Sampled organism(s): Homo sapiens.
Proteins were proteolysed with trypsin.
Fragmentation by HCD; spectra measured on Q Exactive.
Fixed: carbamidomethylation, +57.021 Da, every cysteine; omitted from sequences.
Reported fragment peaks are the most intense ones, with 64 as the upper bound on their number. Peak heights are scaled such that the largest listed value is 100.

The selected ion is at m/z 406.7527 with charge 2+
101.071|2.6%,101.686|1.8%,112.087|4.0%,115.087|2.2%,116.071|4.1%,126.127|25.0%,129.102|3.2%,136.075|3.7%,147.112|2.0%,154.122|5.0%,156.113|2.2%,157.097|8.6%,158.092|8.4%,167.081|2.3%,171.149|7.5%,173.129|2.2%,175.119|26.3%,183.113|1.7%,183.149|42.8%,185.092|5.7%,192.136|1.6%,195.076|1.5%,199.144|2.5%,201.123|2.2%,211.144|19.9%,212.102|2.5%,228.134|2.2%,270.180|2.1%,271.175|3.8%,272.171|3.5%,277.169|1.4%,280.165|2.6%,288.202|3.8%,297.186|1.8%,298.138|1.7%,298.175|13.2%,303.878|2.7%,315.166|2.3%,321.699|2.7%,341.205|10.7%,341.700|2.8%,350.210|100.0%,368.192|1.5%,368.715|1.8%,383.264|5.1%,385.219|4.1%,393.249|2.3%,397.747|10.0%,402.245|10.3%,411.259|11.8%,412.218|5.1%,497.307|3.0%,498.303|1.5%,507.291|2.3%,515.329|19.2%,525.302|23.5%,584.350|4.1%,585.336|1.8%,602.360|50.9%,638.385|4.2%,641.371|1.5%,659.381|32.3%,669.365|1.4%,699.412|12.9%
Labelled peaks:
mz,ion
350.210,y6++
602.360,y5
183.149,a2
175.119,y1
525.302,b5
211.144,b2
515.329,y4
298.175,b3
699.412,y6
411.259,b4
341.205,y6-H2O++
402.245,y3
397.747,precursor-H2O++
157.097,internal-PS-CO
158.092,y1-NH3
185.092,internal-PS
412.218,internal-PSIN
383.264,a4
638.385,b6
385.219,y3-NH3
584.350,y5-H2O
112.087,R-NH3 immonium
271.175,y2-NH3
288.202,y2
497.307,a5
341.700,y6-NH3++
280.165,b3-H2O
507.291,b5-H2O
167.081,internal-PS-H2O
315.166,internal-SIN
393.249,b4-H2O
173.129,internal-SI-CO
201.123,internal-SI
228.134,internal-IN
270.180,a3
585.336,y5-NH3
183.113,internal-SI-H2O
498.303,y4-NH3
Leading candidate: IPSINIR
Confidence: 0.65
Could also be: IPISNIR 0.10